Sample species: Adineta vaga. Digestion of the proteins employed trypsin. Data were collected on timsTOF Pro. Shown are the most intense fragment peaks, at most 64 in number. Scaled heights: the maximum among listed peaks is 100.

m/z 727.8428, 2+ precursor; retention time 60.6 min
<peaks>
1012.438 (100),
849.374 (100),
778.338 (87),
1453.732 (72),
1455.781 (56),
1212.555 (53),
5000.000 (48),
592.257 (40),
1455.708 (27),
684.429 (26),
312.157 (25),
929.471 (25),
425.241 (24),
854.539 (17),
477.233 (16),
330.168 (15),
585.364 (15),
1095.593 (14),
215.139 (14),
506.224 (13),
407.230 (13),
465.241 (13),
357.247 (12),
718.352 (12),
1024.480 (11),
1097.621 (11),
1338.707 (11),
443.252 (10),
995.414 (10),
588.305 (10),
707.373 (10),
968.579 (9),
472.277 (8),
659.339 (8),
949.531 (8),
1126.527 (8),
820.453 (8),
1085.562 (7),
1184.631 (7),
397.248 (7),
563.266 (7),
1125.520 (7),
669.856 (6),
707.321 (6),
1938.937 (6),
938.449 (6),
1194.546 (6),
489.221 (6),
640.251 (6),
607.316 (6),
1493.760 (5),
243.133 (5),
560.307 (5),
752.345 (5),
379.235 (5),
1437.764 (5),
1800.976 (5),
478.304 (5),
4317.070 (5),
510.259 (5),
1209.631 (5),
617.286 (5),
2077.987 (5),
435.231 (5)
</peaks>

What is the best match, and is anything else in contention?
1. EISLYAWDQSDK (99%)

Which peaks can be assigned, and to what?
a(2) (215.139) | b(2) (243.133) | b(3)-H2O (312.157) | b(3) (330.168) | b(4)-H2O (425.241) | b(4) (443.252) | y(4) (477.233) | y(9)++ (563.266) | b(5)-H2O (588.305) | y(5) (592.257) | b(6)-H2O (659.339) | y(6) (778.338) | y(7) (849.374) | y(8)-NH3 (995.414) | y(8) (1012.438) | y(9) (1125.520) | y(9) M+1 (1126.527) | y(10)-H2O (1194.546) | y(10) (1212.555)

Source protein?
Calcyclin-binding protein (BJG266_LOCUS20625, A0A814N5L9, Adineta steineri), residues 83 to 94; it is shared, with other genes numbering 4.